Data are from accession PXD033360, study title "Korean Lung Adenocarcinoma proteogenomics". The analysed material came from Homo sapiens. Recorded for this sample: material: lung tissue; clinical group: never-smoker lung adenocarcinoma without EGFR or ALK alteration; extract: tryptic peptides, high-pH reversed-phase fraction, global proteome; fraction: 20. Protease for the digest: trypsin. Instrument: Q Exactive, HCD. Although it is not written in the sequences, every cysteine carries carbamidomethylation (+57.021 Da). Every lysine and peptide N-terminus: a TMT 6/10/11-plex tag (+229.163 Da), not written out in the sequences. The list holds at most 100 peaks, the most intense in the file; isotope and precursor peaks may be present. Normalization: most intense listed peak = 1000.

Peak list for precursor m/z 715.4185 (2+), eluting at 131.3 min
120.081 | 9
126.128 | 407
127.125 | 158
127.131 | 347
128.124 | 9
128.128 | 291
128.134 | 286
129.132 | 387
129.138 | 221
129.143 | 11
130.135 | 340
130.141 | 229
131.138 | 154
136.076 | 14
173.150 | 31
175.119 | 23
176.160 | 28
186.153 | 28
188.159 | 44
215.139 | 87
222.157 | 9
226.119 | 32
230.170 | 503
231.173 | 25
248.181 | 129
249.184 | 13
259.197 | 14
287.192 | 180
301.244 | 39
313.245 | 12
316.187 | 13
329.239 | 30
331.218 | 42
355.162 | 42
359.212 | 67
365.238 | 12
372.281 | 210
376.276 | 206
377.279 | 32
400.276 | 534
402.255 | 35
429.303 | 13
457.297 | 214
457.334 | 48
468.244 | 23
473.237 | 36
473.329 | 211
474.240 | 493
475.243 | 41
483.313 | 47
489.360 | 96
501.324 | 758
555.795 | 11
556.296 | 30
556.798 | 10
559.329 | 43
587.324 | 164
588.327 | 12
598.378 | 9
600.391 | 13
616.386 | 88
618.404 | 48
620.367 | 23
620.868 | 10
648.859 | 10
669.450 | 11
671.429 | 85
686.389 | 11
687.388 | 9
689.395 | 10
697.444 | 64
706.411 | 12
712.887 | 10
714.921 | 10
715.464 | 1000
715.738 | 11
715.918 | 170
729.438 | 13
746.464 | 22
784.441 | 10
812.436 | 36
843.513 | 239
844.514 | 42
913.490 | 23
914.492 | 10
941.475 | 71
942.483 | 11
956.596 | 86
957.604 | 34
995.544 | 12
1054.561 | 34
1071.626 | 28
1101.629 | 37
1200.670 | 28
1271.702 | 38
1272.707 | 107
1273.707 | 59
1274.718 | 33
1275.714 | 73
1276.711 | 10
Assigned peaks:
m/z 126.128: reporter
m/z 127.125: reporter
m/z 127.131: reporter
m/z 128.124: reporter
m/z 128.128: reporter
m/z 128.134: reporter
m/z 129.132: reporter
m/z 129.138: reporter
m/z 129.143: reporter
m/z 130.135: reporter
m/z 130.141: reporter
m/z 131.138: reporter
m/z 230.170: tag ion
m/z 231.173: tag ion 13C
m/z 331.218: a1
m/z 355.162: internal PQE
m/z 359.212: b1
m/z 376.276: y1
m/z 377.279: y1 13C
m/z 468.244: internal LPQE
m/z 474.240: b2
m/z 475.243: b2 13C
m/z 489.360: y2
m/z 559.329: a3
m/z 587.324: b3
m/z 588.327: b3 13C
m/z 600.391: y3-H2O
m/z 618.404: y3
m/z 706.411: parent-H2O++
m/z 729.438: y4-NH3
m/z 746.464: y4
m/z 784.441: a5
m/z 812.436: b5
m/z 843.513: y5
m/z 844.514: y5 13C
m/z 941.475: b6
m/z 942.483: b6 13C
m/z 956.596: y6
m/z 957.604: y6 13C
m/z 1054.561: b7
m/z 1071.626: y7
Assignment: EDLPQELK - 99%
Modifications: only the fixed ones | Protein match: Tyrosine-protein kinase Fer (FER, P16591) | Species: Homo sapiens | Precursor neutral mass: 1428.822 Da